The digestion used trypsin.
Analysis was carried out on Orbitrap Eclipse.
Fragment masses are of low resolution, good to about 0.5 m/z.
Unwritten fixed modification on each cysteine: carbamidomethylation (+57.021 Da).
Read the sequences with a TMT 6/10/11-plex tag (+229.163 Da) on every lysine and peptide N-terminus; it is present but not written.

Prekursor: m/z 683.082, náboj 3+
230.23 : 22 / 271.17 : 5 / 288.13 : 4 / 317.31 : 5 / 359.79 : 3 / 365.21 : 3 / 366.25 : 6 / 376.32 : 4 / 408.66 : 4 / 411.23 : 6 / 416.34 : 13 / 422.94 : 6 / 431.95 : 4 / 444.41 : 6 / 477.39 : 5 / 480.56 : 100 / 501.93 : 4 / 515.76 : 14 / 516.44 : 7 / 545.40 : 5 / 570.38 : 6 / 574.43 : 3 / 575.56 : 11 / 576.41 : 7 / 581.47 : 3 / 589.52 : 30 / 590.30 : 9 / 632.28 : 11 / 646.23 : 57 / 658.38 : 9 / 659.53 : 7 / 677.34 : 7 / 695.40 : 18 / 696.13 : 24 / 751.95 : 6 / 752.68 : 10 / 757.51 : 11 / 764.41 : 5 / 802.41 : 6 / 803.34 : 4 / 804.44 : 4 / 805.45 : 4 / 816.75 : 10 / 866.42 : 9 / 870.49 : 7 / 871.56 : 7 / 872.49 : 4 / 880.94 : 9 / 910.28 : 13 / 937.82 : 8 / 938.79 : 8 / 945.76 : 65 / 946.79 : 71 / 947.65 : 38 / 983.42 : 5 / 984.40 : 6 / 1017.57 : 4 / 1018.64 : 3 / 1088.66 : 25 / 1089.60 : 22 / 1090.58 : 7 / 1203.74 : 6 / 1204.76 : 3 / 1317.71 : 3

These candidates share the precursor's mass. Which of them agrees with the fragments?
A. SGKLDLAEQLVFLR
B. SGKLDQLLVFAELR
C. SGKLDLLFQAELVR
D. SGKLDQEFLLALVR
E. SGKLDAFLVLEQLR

It's E: SGKLDAFLVLEQLR.

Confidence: high, 99%
Peak annotations: 288.13 y2 | 416.34 y3 | 545.40 y4 | 658.38 y5 | 757.51 y6 | 870.49 y7 | 1017.57 y8 | 1088.66 y9 | 1203.74 y10 | 866.42 y13^2 | 317.31 b1 | 366.25 b3^2 | 422.94 b4^2 | 480.56 b5^2 | 515.76 b6^2 | 589.52 b7^2 | 646.23 b8^2 | 695.40 b9^2 | 751.95 b10^2 | 816.75 b11^2 | 880.94 b12^2 | 271.17 y2-17 | 1018.64 y8+i | 1089.60 y9+i | 1204.76 y10+i